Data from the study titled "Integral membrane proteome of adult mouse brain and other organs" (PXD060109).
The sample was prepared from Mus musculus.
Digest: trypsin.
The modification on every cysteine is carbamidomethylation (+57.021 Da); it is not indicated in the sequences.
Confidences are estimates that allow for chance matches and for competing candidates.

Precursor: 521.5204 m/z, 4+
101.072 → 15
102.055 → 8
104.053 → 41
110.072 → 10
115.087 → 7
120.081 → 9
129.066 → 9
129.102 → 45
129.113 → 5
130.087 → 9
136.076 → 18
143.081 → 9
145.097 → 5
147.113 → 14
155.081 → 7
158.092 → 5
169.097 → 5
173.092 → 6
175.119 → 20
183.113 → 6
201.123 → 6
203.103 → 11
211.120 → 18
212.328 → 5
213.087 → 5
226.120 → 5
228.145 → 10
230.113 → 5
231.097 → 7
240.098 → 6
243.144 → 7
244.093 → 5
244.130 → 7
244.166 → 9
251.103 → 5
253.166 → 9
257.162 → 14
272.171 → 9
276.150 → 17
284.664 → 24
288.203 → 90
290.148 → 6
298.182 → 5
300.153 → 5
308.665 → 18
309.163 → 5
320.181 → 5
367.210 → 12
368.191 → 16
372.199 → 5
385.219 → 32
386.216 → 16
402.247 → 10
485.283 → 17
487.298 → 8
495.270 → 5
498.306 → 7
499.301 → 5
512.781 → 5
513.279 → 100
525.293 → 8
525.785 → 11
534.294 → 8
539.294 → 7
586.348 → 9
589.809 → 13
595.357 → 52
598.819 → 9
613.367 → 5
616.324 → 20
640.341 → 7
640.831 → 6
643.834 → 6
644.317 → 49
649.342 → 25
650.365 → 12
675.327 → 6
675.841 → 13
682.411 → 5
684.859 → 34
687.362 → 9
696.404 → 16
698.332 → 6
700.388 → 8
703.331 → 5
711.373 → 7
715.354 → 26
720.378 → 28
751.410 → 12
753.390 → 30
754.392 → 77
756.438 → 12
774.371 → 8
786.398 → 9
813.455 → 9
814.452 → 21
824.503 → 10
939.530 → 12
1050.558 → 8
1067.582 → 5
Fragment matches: no assignments
ID: unidentified